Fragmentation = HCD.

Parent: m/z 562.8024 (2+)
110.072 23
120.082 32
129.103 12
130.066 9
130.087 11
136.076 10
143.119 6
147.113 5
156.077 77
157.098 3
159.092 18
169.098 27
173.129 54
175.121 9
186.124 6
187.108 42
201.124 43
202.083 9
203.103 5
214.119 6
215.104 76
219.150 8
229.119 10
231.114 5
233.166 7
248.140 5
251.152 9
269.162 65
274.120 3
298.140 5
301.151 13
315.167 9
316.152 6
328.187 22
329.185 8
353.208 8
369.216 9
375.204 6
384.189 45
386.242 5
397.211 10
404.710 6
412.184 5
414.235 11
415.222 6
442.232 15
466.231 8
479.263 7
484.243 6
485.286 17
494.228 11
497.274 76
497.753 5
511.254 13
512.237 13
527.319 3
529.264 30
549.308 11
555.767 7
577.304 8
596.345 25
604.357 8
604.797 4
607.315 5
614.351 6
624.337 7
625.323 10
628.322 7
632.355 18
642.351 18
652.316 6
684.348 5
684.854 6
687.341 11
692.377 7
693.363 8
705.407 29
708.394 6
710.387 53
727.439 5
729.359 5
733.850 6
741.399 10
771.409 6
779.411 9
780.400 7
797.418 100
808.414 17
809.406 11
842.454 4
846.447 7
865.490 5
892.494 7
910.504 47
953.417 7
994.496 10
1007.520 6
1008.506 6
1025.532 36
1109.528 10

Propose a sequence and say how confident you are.
VDLSNVLDLH
Estimated probability: 0.99

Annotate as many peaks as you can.
797.42: y7, 156.08: y1, 497.27: y4, 215.10: b2, 269.16: y2, 173.13: internal LS-CO, 710.39: y6, 910.50: y8, 384.19: y3, 201.12: internal LS, 187.11: a2, 1025.53: y9, 529.26: b5, 596.35: y5, 110.07: imm H, 328.19: b3, 442.23: internal NVLD, 301.15: internal SNV, 511.25: b5-H2O, 512.24: b5-NH3, 414.24: internal LSNV, 229.12: internal DL, 397.21: b4-H2O, 779.41: y7-H2O, 251.15: y2-H2O, 202.08: internal SN, 315.17: internal LSN, 693.36: y6-NH3, 479.26: y4-H2O, 692.38: y6-H2O, 892.49: y8-H2O, 214.12: internal NV, 1007.52: y9-H2O, 415.22: b4, 316.15: internal DLS, 1008.51: y9-NH3, 186.12: internal NV-CO, 298.14: internal DLS-H2O

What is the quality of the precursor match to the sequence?
The error is +2.6 ppm, given a calculated m/z of 562.8009.